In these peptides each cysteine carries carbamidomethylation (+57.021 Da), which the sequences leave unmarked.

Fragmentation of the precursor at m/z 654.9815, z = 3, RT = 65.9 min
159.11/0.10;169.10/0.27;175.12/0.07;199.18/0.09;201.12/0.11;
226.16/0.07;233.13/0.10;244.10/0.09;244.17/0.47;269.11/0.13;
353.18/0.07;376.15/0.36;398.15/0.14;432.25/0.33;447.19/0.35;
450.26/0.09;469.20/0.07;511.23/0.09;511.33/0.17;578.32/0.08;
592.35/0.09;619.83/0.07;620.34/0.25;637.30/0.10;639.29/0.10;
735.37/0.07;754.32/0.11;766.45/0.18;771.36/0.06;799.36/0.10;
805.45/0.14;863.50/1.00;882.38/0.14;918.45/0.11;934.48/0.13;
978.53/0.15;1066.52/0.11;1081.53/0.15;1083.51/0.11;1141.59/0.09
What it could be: {"MHELQDQFENLQTTTK": 0.99}
PTMs: none; Elemental formula: C83H131N23O30S; Precursor mass error: +3.8 ppm; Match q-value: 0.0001; Neutral mass: 1961.923 Da; Order not fixed by the main ion series: M1-H2, N10-L11, T13-K16
Peak assignments:
- b7, 882.38
- y7, 805.45
- b3, 398.15
- y8, 934.48
- b2, 269.11
- b6, 754.32
- b5, 639.29
- b4, 511.23
- y4, 450.26
- y5, 578.32
Apparently also in the isolation window: APYDPPSAPGIPK, 2+, precursor 655.34. Ions: b2 169.10, y2 244.17, b4 447.19, y5 511.33, y8 766.45, b8 799.36, y9 863.50, y10 978.53, b11 1066.52, y11 1141.59

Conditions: Derived from Bombyx mori. Recorded for this sample: material: whole animal; time: pupa, day 3 post-pupation; stage: pupa. Enzyme: trypsin. Spectra from Orbitrap Exploris 480, fragmentation method HCD.